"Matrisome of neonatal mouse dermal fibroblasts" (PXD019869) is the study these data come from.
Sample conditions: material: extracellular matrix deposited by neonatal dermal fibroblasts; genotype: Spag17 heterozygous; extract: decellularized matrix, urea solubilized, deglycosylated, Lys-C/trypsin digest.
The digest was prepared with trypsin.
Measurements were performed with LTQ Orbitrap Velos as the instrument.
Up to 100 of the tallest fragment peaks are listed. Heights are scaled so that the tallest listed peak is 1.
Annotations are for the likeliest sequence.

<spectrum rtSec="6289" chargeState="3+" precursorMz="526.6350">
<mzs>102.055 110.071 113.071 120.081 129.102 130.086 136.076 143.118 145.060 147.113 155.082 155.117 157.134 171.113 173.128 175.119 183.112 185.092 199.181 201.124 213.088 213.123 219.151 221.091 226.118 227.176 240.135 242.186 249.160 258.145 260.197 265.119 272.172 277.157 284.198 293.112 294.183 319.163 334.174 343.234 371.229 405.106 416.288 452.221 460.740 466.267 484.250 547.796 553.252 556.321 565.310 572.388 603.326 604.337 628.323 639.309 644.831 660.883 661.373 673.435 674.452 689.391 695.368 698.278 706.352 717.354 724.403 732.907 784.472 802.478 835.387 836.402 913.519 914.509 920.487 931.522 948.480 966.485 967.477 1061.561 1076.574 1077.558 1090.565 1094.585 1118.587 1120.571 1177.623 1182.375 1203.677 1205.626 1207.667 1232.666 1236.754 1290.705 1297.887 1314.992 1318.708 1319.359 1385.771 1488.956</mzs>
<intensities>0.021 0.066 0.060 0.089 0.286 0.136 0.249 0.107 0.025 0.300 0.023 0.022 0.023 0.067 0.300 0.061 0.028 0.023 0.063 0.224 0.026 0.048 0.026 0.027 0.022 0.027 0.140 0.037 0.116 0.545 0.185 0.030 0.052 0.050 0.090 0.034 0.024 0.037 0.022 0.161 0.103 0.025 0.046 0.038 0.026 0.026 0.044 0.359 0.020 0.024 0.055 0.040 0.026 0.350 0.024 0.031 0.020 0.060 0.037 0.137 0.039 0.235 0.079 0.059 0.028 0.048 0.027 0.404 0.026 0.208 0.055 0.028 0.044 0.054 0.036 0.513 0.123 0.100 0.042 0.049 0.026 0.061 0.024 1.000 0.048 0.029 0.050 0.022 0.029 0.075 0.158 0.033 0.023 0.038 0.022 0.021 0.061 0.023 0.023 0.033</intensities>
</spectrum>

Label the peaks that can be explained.
y1 +K (147.113), y2 +L (260.197), y4 +GV (416.288), y5 +R (572.388), y6 +T (673.435), y7 +E (802.478), y8 +E (931.522), y8^2 (466.267), y9 +Y (1094.585), y9^2 (547.796), y10 +I (1207.667), y10^2 (604.337), y11^2 +L (660.883), y12^2 +G (689.391), y13^2 +S (732.907), b2 +IS (201.124), b3 +G (258.145), b4 +L (371.229), b12 (1318.708), y1-H2O (129.102), y1-NH3 (130.086), y2-H2O (242.186), y7-H2O (784.472), y8-H2O (913.519), y9-H2O (1076.574), y9-NH3 (1077.558), b2-H2O (183.112), b3-H2O (240.135), a2 (173.128), a4 (343.234), a12 (1290.705), internal-GL-CO (143.118), internal-SG (145.060), internal-GL (171.113), internal-LI-CO (199.181), internal-LI (227.176), internal-IY-CO (249.160), internal-YE-CO (265.119), internal-IY (277.157), internal-GLI (284.198), internal-YE (293.112), E immonium (102.055), Y immonium (136.076)

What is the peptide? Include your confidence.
{"ISGLIYEETRGVLK": "firm"}

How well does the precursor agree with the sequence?
The m/z should be 526.6348 in theory, so the error is +0.5 ppm.